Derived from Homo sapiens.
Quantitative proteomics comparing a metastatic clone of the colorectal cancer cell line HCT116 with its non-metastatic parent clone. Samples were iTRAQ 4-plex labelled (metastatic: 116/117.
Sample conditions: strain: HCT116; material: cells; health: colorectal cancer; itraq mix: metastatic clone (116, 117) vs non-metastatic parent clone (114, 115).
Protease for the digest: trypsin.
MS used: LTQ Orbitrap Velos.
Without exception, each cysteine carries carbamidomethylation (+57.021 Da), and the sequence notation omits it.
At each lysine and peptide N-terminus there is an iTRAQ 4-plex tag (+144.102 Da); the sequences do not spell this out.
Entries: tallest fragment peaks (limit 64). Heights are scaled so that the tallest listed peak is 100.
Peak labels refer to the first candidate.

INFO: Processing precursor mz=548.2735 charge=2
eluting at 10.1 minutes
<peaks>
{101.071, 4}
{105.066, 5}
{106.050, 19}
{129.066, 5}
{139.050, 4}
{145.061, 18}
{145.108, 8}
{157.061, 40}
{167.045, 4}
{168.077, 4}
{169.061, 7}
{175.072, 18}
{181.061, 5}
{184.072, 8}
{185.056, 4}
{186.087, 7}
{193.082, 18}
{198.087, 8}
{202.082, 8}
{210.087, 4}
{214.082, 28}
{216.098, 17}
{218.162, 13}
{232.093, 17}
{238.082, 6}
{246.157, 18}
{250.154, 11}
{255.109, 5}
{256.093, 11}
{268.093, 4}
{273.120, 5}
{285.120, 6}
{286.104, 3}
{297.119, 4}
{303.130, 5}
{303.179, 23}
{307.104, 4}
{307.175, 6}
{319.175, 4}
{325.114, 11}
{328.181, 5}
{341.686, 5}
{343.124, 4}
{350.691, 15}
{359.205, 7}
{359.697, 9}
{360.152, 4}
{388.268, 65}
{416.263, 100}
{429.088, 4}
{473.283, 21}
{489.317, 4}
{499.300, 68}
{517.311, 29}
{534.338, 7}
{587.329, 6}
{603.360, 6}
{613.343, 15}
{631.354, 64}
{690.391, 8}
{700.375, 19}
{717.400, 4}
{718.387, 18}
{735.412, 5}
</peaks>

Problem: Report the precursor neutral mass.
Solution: A neutral mass of 1094.532 Da follows from (m/z − 1.00728) × 2.

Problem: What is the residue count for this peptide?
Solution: 10 amino acid residues.

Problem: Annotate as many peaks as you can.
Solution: y1 106.050, y2 193.082, b1 246.157, b2 303.179, b3 416.263, b4 517.311, b5 631.354, b6 718.387, y2-H2O 175.072, y3-H2O 232.093, y4-H2O 360.152, b4-H2O 499.300, b5-H2O 613.343, b6-H2O 700.375, a1 218.162, a3 388.268, a4 489.317, a5 603.360, a6 690.391, GS internal 145.061, NS-H2O internal 184.072, QG internal 186.087, TN-H2O internal 198.087, NS internal 202.082, TN internal 216.098, SQG-H2O internal 255.109, SQG internal 273.120, TNS-H2O internal 285.120, TNS internal 303.130, imm(Q) 101.071, intact tag 145.108

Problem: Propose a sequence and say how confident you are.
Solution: TGLTNSQGSS
Conf.: 0.99

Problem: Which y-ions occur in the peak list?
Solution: y1 and y2.

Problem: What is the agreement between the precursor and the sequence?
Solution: Error in ppm: -0.1 (calculated m/z 548.2736).